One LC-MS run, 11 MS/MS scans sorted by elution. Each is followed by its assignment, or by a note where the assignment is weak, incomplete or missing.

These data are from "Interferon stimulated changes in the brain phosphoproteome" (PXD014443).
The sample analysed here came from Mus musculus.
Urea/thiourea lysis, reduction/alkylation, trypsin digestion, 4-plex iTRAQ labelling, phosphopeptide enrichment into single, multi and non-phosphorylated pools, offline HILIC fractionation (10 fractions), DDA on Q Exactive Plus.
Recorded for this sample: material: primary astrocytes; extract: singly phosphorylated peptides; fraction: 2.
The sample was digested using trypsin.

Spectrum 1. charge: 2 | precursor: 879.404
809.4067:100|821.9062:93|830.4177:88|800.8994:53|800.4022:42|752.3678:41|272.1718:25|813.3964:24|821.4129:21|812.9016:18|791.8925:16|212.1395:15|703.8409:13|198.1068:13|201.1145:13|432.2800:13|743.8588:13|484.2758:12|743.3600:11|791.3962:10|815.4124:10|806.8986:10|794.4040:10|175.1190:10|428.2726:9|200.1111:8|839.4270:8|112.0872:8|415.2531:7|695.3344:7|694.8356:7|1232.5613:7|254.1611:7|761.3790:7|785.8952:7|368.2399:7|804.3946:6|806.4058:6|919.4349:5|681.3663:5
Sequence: [iTRAQ4plex]-RNSSSSSS[Phospho]PSERPR
Confidence in the match: 25%
Alternatives: [iTRAQ4plex]-RNSSSSSSPS[Phospho]ERPR - 20%; [iTRAQ4plex]-RNSSSSS[Phospho]SPSERPR - 10%; [iTRAQ4plex]-RNSSSS[Phospho]SSPSERPR - 10%
The doubt is over which residue is modified.
Fragment ions for the leading candidate:
809.4067:100 = ?|821.9062:93 = ?|830.4177:88 = precursor-H3PO4++|800.8994:53 = ?|800.4022:42 = ?|752.3678:41 = ?|272.1718:25 = y2|813.3964:24 = ?|821.4129:21 = ?|812.9016:18 = ?|791.8925:16 = ?|212.1395:15 = ?|703.8409:13 = ?|198.1068:13 = ?|201.1145:13 = ?|432.2800:13 = ?|743.8588:13 = b13-H3PO4++ M+1|484.2758:12 = b3-H2O|743.3600:11 = b13-H3PO4++|791.3962:10 = ?|815.4124:10 = ?|806.8986:10 = ?|794.4040:10 = ?|175.1190:10 = y1|428.2726:9 = y3|200.1111:8 = ?|839.4270:8 = ?|112.0872:8 = imm R-NH3|415.2531:7 = b2|695.3344:7 = b12-H3PO4++ M+1|694.8356:7 = b12-H3PO4++|1232.5613:7 = b11-H3PO4|254.1611:7 = y2-H2O|761.3790:7 = ?|785.8952:7 = ?|368.2399:7 = ?|804.3946:6 = ?|806.4058:6 = ?|919.4349:5 = b8-H3PO4|681.3663:5 = ?

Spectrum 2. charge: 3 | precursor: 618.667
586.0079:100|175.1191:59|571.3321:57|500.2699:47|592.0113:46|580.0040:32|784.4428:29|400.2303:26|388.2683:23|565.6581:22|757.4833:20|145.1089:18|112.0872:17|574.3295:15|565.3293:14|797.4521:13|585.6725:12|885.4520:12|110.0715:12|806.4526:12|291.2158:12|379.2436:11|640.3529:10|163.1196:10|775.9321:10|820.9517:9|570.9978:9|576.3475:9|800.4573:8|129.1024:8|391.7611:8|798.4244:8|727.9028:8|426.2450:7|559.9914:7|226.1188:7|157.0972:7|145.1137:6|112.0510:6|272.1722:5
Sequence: [iTRAQ4plex]-LK[iTRAQ4plex]GTS[Phospho]PSSATRPQR
Confidence in the match: 55%
Fragment ions:
586.0079:100 = precursor-H3PO4+++|175.1191:59 = y1|571.3321:57 = ?|500.2699:47 = y9++|592.0113:46 = ?|580.0040:32 = ?|784.4428:29 = ?|400.2303:26 = y3|388.2683:23 = ?|565.6581:22 = ?|757.4833:20 = b5-H3PO4|145.1089:18 = whole tag|112.0872:17 = imm R-NH3|574.3295:15 = ?|565.3293:14 = ?|797.4521:13 = y7-H2O|585.6725:12 = ?|885.4520:12 = y8-NH3|110.0715:12 = ?|806.4526:12 = ?|291.2158:12 = ?|379.2436:11 = b5-H3PO4++|640.3529:10 = y5-NH3|163.1196:10 = ?|775.9321:10 = ?|820.9517:9 = ?|570.9978:9 = ?|576.3475:9 = ?|800.4573:8 = ?|129.1024:8 = ?|391.7611:8 = ?|798.4244:8 = y7-NH3|727.9028:8 = ?|426.2450:7 = int(ATRP)|559.9914:7 = ?|226.1188:7 = int(PQ)|157.0972:7 = ?|145.1137:6 = ?|112.0510:6 = ?|272.1722:5 = ?

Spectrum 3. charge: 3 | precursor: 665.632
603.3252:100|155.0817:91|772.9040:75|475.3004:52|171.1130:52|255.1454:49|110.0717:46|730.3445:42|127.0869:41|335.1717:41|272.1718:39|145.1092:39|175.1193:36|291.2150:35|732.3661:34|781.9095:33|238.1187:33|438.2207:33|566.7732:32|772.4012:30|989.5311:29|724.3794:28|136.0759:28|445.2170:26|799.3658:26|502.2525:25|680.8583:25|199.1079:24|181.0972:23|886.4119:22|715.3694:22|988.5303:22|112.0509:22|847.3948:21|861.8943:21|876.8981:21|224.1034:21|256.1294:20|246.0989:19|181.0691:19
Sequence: [iTRAQ4plex]-HSS[Phospho]PTEERDEPAYPR
Confidence in the match: 85%
Alternatives: [iTRAQ4plex]-HS[Phospho]SPTEERDEPAYPR - 10%
The doubt is over which residue is modified.
Fragment ions for the leading candidate:
603.3252:100 = y5|155.0817:91 = ?|772.9040:75 = ?|475.3004:52 = ?|171.1130:52 = ?|255.1454:49 = y2-NH3|110.0717:46 = imm H|730.3445:42 = y12++|127.0869:41 = ?|335.1717:41 = ?|272.1718:39 = y2|145.1092:39 = whole tag|175.1193:36 = y1|291.2150:35 = ?|732.3661:34 = y6|781.9095:33 = ?|238.1187:33 = ?|438.2207:33 = b3-H3PO4|566.7732:32 = y9++|772.4012:30 = ?|989.5311:29 = ?|724.3794:28 = ?|136.0759:28 = imm Y|445.2170:26 = ?|799.3658:26 = ?|502.2525:25 = y8++|680.8583:25 = ?|199.1079:24 = ?|181.0972:23 = ?|886.4119:22 = ?|715.3694:22 = ?|988.5303:22 = ?|112.0509:22 = ?|847.3948:21 = y7|861.8943:21 = b14-H3PO4++|876.8981:21 = ?|224.1034:21 = ?|256.1294:20 = ?|246.0989:19 = ?|181.0691:19 = ?

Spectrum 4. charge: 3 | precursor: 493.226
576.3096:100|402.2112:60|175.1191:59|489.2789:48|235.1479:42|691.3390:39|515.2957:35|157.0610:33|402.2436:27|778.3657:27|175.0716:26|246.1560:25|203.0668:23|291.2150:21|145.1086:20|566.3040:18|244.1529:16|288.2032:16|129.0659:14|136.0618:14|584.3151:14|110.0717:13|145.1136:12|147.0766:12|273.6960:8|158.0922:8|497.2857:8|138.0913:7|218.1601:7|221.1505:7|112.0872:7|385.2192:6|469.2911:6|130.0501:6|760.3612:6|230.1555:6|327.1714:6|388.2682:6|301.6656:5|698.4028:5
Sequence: [iTRAQ4plex]-TSS[Phospho]LSSDSSNLR
Confidence in the match: 75%
Alternatives: [iTRAQ4plex]-TSSLS[Phospho]SDSSNLR - 10%; [iTRAQ4plex]-TS[Phospho]SLSSDSSNLR - 10%
The doubt is over which residue is modified.
Fragment ions for the leading candidate:
576.3096:100 = y5|402.2112:60 = b3-H3PO4|175.1191:59 = y1|489.2789:48 = y4|235.1479:42 = ?|691.3390:39 = y6|515.2957:35 = b4-H3PO4|157.0610:33 = int(SS-H2O)|402.2436:27 = y3|778.3657:27 = y7|175.0716:26 = int(SS)|246.1560:25 = b1|203.0668:23 = int(SD)|291.2150:21 = ?|145.1086:20 = whole tag|566.3040:18 = ?|244.1529:16 = ?|288.2032:16 = y2|129.0659:14 = ?|136.0618:14 = ?|584.3151:14 = ?|110.0717:13 = ?|145.1136:12 = ?|147.0766:12 = int(SS-CO)|273.6960:8 = ?|158.0922:8 = y1-NH3|497.2857:8 = ?|138.0913:7 = ?|218.1601:7 = a1|221.1505:7 = ?|112.0872:7 = imm R-NH3|385.2192:6 = y3-NH3|469.2911:6 = ?|130.0501:6 = ?|760.3612:6 = y7-H2O|230.1555:6 = ?|327.1714:6 = ?|388.2682:6 = ?|301.6656:5 = ?|698.4028:5 = ?

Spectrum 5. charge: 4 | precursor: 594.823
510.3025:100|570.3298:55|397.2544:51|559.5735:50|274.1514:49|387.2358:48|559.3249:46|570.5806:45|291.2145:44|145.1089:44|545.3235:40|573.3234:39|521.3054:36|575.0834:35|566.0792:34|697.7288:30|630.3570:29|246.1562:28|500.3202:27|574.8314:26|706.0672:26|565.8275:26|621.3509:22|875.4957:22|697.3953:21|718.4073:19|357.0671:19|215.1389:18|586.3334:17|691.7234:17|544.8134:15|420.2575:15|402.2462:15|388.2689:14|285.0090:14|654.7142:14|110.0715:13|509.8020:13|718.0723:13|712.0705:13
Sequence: [iTRAQ4plex]-ELITTK[iTRAQ4plex]DTS[Phospho]PEK[iTRAQ4plex]TEK[iTRAQ4plex]
Confidence in the match: 95%
Fragment ions:
510.3025:100 = y6++|570.3298:55 = precursor-H3PO4++++|397.2544:51 = y4++|559.5735:50 = ?|274.1514:49 = b1|387.2358:48 = b2|559.3249:46 = ?|570.5806:45 = precursor-H3PO4++++ M+1|291.2145:44 = y1|145.1089:44 = whole tag|545.3235:40 = b7++|573.3234:39 = ?|521.3054:36 = y3|575.0834:35 = ?|566.0792:34 = ?|697.7288:30 = ?|630.3570:29 = b9-H3PO4++|246.1562:28 = a1|500.3202:27 = b3|574.8314:26 = ?|706.0672:26 = ?|565.8275:26 = ?|621.3509:22 = ?|875.4957:22 = ?|697.3953:21 = ?|718.4073:19 = ?|357.0671:19 = ?|215.1389:18 = int(IT)|586.3334:17 = ?|691.7234:17 = ?|544.8134:15 = y7-H3PO4++|420.2575:15 = y2|402.2462:15 = y2-H2O|388.2689:14 = ?|285.0090:14 = ?|654.7142:14 = ?|110.0715:13 = ?|509.8020:13 = ?|718.0723:13 = ?|712.0705:13 = ?

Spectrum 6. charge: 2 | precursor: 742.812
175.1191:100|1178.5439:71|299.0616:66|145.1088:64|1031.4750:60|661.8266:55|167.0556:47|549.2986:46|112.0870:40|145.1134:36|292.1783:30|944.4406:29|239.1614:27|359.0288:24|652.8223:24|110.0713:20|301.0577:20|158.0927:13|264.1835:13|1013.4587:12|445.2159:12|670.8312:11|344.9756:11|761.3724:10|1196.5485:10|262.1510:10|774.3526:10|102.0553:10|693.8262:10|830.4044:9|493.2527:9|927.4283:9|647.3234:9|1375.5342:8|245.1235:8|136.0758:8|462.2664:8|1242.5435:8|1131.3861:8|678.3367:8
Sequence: [iTRAQ4plex]-FSNS[Phospho]M[Oxidation]ESLSSR
Confidence in the match: 90%
Alternatives: [iTRAQ4plex]-FS[Phospho]NSM[Oxidation]ESLSSR - 5%
The doubt is over which residue is modified.
Fragment ions for the leading candidate:
175.1191:100 = y1|1178.5439:71 = ?|299.0616:66 = ?|145.1088:64 = whole tag|1031.4750:60 = ?|661.8266:55 = ?|167.0556:47 = ?|549.2986:46 = y5|112.0870:40 = imm R-NH3|145.1134:36 = ?|292.1783:30 = b1|944.4406:29 = ?|239.1614:27 = ?|359.0288:24 = ?|652.8223:24 = ?|110.0713:20 = ?|301.0577:20 = ?|158.0927:13 = y1-NH3|264.1835:13 = a1|1013.4587:12 = ?|445.2159:12 = ?|670.8312:11 = ?|344.9756:11 = ?|761.3724:10 = ?|1196.5485:10 = ?|262.1510:10 = y2|774.3526:10 = ?|102.0553:10 = imm E|693.8262:10 = precursor-H3PO4++|830.4044:9 = ?|493.2527:9 = b3|927.4283:9 = ?|647.3234:9 = ?|1375.5342:8 = ?|245.1235:8 = y2-NH3|136.0758:8 = ?|462.2664:8 = y4|1242.5435:8 = ?|1131.3861:8 = ?|678.3367:8 = y6

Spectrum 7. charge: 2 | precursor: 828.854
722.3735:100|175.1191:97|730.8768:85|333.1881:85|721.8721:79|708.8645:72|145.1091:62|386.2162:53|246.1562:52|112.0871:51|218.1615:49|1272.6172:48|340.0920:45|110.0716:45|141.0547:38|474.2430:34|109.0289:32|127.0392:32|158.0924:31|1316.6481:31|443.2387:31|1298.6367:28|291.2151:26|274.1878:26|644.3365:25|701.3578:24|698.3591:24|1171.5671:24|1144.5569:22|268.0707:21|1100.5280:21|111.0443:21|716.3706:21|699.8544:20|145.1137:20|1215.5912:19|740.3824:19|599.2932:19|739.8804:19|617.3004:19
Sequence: [iTRAQ4plex]-TAS[Phospho]GSSVTS[Phospho]LEGTR
Confidence in the match: 85%
Fragment ions:
722.3735:100 = ?|175.1191:97 = y1|730.8768:85 = ?|333.1881:85 = y3|721.8721:79 = ?|708.8645:72 = ?|145.1091:62 = whole tag|386.2162:53 = b3-H3PO4|246.1562:52 = b1|112.0871:51 = imm R-NH3|218.1615:49 = a1|1272.6172:48 = ?|340.0920:45 = ?|110.0716:45 = ?|141.0547:38 = ?|474.2430:34 = ?|109.0289:32 = ?|127.0392:32 = ?|158.0924:31 = y1-NH3|1316.6481:31 = ?|443.2387:31 = b4-H3PO4|1298.6367:28 = ?|291.2151:26 = ?|274.1878:26 = ?|644.3365:25 = y6-H3PO4|701.3578:24 = ?|698.3591:24 = ?|1171.5671:24 = ?|1144.5569:22 = ?|268.0707:21 = ?|1100.5280:21 = ?|111.0443:21 = ?|716.3706:21 = b7-H3PO4|699.8544:20 = ?|145.1137:20 = ?|1215.5912:19 = ?|740.3824:19 = ?|599.2932:19 = ?|739.8804:19 = ?|617.3004:19 = b6-H3PO4

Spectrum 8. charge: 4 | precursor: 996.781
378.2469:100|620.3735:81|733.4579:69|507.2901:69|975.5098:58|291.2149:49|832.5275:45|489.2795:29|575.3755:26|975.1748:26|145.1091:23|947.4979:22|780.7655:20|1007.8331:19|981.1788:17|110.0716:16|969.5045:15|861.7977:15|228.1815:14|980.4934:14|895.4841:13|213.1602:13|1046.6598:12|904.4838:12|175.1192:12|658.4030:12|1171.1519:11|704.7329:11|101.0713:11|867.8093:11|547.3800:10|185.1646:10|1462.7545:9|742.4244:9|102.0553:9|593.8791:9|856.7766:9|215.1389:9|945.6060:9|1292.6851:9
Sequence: [iTRAQ4plex]-TGK[iTRAQ4plex]PLEK[iTRAQ4plex]ENQES[Phospho]LRSLDENQETIVLLESK[iTRAQ4plex]
Confidence in the match: 45%
Alternatives: [iTRAQ4plex]-TGK[iTRAQ4plex]PLEK[iTRAQ4plex]ENQESLRS[Phospho]LDENQETIVLLESK[iTRAQ4plex] - 40%
The doubt is over which residue is modified.
Fragment ions for the leading candidate:
378.2469:100 = y2|620.3735:81 = y4|733.4579:69 = y5|507.2901:69 = y3|975.5098:58 = b13-NH3++|291.2149:49 = y1|832.5275:45 = y6|489.2795:29 = y3-H2O|575.3755:26 = b3|975.1748:26 = ?|145.1091:23 = whole tag|947.4979:22 = ?|780.7655:20 = ?|1007.8331:19 = ?|981.1788:17 = ?|110.0716:16 = ?|969.5045:15 = ?|861.7977:15 = ?|228.1815:14 = ?|980.4934:14 = ?|895.4841:13 = ?|213.1602:13 = int(IV)|1046.6598:12 = y8|904.4838:12 = ?|175.1192:12 = ?|658.4030:12 = b8++|1171.1519:11 = ?|704.7329:11 = ?|101.0713:11 = imm Q|867.8093:11 = ?|547.3800:10 = a3|185.1646:10 = int(IV-CO)|1462.7545:9 = ?|742.4244:9 = ?|102.0553:9 = imm E|593.8791:9 = b7++|856.7766:9 = ?|215.1389:9 = int(TI)|945.6060:9 = y7|1292.6851:9 = ?

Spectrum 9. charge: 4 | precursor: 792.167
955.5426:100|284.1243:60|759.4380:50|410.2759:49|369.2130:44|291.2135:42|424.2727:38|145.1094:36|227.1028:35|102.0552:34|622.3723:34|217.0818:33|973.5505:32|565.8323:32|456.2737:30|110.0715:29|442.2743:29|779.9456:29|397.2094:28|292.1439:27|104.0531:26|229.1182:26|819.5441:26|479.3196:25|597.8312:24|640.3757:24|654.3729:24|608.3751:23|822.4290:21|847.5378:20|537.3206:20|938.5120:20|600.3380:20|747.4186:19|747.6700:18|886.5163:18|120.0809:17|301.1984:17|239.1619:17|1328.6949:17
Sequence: [iTRAQ4plex]-M[Oxidation]LPK[iTRAQ4plex]HPEGIVSEVEMLSS[Phospho]QERIK[iTRAQ4plex]
Confidence in the match: 80%
Alternatives: [iTRAQ4plex]-M[Oxidation]LPK[iTRAQ4plex]HPEGIVSEVEMLS[Phospho]SQERIK[iTRAQ4plex] - 10%
The doubt is over which residue is modified.
Fragment ions for the leading candidate:
955.5426:100 = ?|284.1243:60 = int(PEG)|759.4380:50 = ?|410.2759:49 = ?|369.2130:44 = ?|291.2135:42 = y1|424.2727:38 = ?|145.1094:36 = whole tag|227.1028:35 = ?|102.0552:34 = imm E|622.3723:34 = ?|217.0818:33 = ?|973.5505:32 = y7-H3PO4|565.8323:32 = ?|456.2737:30 = b5++|110.0715:29 = imm H|442.2743:29 = ?|779.9456:29 = ?|397.2094:28 = int(PEGI)|292.1439:27 = b1|104.0531:26 = imm M|229.1182:26 = ?|819.5441:26 = ?|479.3196:25 = ?|597.8312:24 = b8++|640.3757:24 = ?|654.3729:24 = b9++|608.3751:23 = ?|822.4290:21 = ?|847.5378:20 = b5-CH4SO|537.3206:20 = ?|938.5120:20 = ?|600.3380:20 = ?|747.4186:19 = b11++|747.6700:18 = ?|886.5163:18 = y6-H3PO4|120.0809:17 = ?|301.1984:17 = ?|239.1619:17 = ?|1328.6949:17 = ?

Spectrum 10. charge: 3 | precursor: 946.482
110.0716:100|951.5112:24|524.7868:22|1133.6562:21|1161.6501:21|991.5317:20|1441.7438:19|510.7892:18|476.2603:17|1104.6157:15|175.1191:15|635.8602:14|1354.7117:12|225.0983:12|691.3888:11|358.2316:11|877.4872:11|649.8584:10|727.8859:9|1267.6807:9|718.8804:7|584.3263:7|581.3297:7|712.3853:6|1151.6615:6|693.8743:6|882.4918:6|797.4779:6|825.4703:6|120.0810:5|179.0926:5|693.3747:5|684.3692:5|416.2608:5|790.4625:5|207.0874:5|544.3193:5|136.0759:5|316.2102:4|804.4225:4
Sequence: [iTRAQ4plex]-GRPEQLGS[Phospho]PLHSSYLNSVFQLQR
Confidence in the match: 99%
Fragment ions:
110.0716:100 = imm H|951.5112:24 = b8-H3PO4|524.7868:22 = b9-H3PO4++|1133.6562:21 = ?|1161.6501:21 = b10-H3PO4|991.5317:20 = y8|1441.7438:19 = y12|510.7892:18 = ?|476.2603:17 = b8-H3PO4++|1104.6157:15 = y9|175.1191:15 = y1|635.8602:14 = ?|1354.7117:12 = y11|225.0983:12 = int(HS)|691.3888:11 = y5|358.2316:11 = b2|877.4872:11 = y7|649.8584:10 = b11-H3PO4++|727.8859:9 = ?|1267.6807:9 = y10|718.8804:7 = ?|584.3263:7 = b4|581.3297:7 = b10-H3PO4++|712.3853:6 = b5|1151.6615:6 = ?|693.8743:6 = b12-H3PO4++ M+1|882.4918:6 = b7|797.4779:6 = a6|825.4703:6 = b6|120.0810:5 = imm F|179.0926:5 = ?|693.3747:5 = b12-H3PO4++|684.3692:5 = ?|416.2608:5 = y3|790.4625:5 = y6|207.0874:5 = int(HS-H2O)|544.3193:5 = y4|136.0759:5 = imm Y|316.2102:4 = ?|804.4225:4 = ?

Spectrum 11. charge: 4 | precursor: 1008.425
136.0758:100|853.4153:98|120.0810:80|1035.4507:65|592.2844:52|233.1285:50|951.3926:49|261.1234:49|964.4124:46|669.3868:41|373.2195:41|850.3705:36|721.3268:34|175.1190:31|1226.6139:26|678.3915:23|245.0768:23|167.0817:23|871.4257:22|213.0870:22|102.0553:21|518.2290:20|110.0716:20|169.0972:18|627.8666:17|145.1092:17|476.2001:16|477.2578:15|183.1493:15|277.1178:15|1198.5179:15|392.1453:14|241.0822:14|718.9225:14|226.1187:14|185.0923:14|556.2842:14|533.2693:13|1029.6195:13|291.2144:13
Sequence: [iTRAQ4plex]-ANFDEENAYFEDEEEDSSNVDLPYIPAENS[Phospho]PTR
Confidence in the match: 90%
Fragment ions:
136.0758:100 = imm Y|853.4153:98 = y8-H3PO4|120.0810:80 = imm F|1035.4507:65 = b8|592.2844:52 = b4|233.1285:50 = int(PY-CO)|951.3926:49 = y8|261.1234:49 = int(PY)|964.4124:46 = b7|669.3868:41 = ?|373.2195:41 = y3|850.3705:36 = b6|721.3268:34 = b5|175.1190:31 = y1|1226.6139:26 = y11-H3PO4|678.3915:23 = ?|245.0768:23 = int(DE)|167.0817:23 = ?|871.4257:22 = ?|213.0870:22 = ?|102.0553:21 = imm E|518.2290:20 = ?|110.0716:20 = ?|169.0972:18 = int(PA)|627.8666:17 = ?|145.1092:17 = whole tag|476.2001:16 = y8++|477.2578:15 = b3|183.1493:15 = ?|277.1178:15 = int(FE)|1198.5179:15 = b9|392.1453:14 = int(FDE)|241.0822:14 = ?|718.9225:14 = ?|226.1187:14 = ?|185.0923:14 = ?|556.2842:14 = y5-H3PO4|533.2693:13 = ?|1029.6195:13 = ?|291.2144:13 = ?